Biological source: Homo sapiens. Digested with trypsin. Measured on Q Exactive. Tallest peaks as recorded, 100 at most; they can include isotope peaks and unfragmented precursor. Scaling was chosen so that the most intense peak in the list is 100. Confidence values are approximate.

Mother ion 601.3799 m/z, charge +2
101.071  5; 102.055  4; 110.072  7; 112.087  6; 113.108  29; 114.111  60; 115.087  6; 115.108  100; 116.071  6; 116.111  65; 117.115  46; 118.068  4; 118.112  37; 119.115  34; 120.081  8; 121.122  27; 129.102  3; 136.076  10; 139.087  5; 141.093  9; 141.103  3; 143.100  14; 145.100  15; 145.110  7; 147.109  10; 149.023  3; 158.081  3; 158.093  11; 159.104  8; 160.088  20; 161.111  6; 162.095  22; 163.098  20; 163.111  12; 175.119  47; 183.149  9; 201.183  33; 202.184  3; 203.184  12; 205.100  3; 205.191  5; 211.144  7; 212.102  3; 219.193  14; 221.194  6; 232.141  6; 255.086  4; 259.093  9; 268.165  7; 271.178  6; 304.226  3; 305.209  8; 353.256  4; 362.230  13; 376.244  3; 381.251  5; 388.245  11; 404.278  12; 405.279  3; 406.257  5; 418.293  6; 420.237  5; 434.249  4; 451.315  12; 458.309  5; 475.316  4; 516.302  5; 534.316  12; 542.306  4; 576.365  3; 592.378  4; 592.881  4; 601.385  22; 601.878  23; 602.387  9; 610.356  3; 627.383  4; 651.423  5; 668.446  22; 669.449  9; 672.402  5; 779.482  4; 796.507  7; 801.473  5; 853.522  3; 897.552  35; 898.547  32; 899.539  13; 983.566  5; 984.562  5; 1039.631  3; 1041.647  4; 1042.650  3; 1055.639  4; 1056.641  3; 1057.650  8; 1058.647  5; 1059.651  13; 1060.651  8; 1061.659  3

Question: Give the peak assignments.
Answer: 115.108 tag reporter | 116.111 tag reporter | 114.111 tag reporter | 175.119 y1 | 117.115 tag reporter | 118.112 tag reporter | 119.115 tag reporter | 113.108 tag reporter | 121.122 tag reporter | 601.385 prec^2 | 668.446 y6 | 534.316 b2 | 158.093 y1-NH3 | 669.449 y6 isotope | 796.507 y7 | 268.165 PLG internal | 271.178 y2-NH3 | 112.087 imm. R-NH3 | 651.423 y6-NH3 | 801.473 b5 | 381.251 PLGL internal | 458.309 y4 | 406.257 b1 | 101.071 imm. Q | 516.302 b2-H2O | 592.378 prec-H2O^2 | 779.482 y7-NH3 | 592.881 prec-H2O^2 isotope

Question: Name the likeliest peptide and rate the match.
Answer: [+304.2054]-TQPLGLLR - very high, 99%

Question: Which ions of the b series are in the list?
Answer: b1, b2 and b5.

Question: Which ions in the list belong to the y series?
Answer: y1, y4, y6 and y7.